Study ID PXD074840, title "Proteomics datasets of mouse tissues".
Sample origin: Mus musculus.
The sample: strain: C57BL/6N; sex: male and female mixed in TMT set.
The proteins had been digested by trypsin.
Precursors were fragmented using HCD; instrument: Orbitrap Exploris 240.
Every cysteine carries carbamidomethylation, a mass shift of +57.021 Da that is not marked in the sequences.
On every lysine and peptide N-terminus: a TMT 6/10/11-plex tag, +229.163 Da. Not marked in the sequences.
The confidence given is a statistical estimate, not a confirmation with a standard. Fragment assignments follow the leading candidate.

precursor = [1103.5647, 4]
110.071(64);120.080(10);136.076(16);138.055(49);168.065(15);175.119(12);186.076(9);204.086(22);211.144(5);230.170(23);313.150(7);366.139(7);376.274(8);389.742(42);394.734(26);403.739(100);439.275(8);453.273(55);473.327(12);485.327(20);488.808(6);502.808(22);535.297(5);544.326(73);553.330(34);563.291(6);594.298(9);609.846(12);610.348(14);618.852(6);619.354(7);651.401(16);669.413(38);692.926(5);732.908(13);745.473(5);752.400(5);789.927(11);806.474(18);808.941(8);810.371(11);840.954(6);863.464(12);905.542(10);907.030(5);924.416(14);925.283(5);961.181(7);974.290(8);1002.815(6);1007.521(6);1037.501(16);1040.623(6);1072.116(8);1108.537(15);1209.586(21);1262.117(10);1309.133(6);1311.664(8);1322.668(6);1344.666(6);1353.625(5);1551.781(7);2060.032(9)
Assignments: 110.071 = immonium H; 120.080 = immonium F; 175.119 = y1; 211.144 = internal-LP; 230.170 = tag ion; 313.150 = internal-PTN; 394.734 = b6-18^2; 403.739 = b6^2; 453.273 = b7^2; 485.327 = b3; 502.808 = b8^2; 544.326 = b9-18^2; 553.330 = b9^2; 563.291 = internal-PTNLH; 594.298 = y5; 609.846 = b10-18^2; 610.348 = b10-18^2 iso1; 618.852 = b10^2; 619.354 = b10^2 iso1; 651.401 = b5-18; 669.413 = b5; 732.908 = b12^2; 789.927 = b13^2; 806.474 = b6; 810.371 = y7; 863.464 = b14^2; 905.542 = b7; 924.416 = y8; 1037.501 = y9; 1108.537 = y10; 1209.586 = y11; 1322.668 = y12; 1551.781 = y15; 2060.032 = y20-64
Candidates, best first:
1. AALPSHVVTMLDNFPTNLHPM[+15.9949]SQLSAAITALNSESNFAR - very high
Matched intensity: 70%; Backbone bonds with an ion: 19 of 38; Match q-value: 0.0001; Organism: Mus musculus